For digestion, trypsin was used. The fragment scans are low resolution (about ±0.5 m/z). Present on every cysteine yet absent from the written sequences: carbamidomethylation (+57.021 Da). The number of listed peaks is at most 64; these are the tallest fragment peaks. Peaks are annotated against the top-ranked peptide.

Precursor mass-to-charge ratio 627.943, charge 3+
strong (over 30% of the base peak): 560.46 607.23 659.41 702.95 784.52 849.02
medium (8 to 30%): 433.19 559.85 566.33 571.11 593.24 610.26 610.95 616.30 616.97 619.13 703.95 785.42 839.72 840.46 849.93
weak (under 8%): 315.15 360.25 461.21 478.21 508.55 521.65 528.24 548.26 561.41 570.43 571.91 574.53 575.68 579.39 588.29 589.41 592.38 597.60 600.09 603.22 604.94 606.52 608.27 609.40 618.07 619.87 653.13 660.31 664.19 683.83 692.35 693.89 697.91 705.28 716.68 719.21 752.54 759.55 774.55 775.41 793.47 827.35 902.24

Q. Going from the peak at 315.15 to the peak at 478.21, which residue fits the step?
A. The gap equals 163.06 and corresponds to tyrosine (Y), which has a residue mass of 163.06.

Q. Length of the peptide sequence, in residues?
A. A total of 16 residues.

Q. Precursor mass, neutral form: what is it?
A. A neutral mass of 1880.807 Da follows from (m/z − 1.00728) × 3.

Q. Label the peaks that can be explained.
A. 360.25 is y3 +ANR, 560.46 is y5 +SI, 659.41 is y11^2, 702.95 is y12^2 +S, 784.52 is y13^2 +Y, 849.02 is y14^2 +E, 315.15 is b3 +ANE, 478.21 is b4 +Y, 559.85 is b9^2, 566.33 is y10^2 or y14^3, 561.41 is y5 isotope

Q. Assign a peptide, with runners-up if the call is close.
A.
* ANEYSWDDHGFSIANR (prob. 99%)

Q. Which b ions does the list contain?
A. b3, b4 and b9.

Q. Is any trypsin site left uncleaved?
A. Count: 0.

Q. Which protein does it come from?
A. DH domain-containing protein (A0A8W8J6U7), residues 688 to 703 (not unique: other genes encoding it, 6).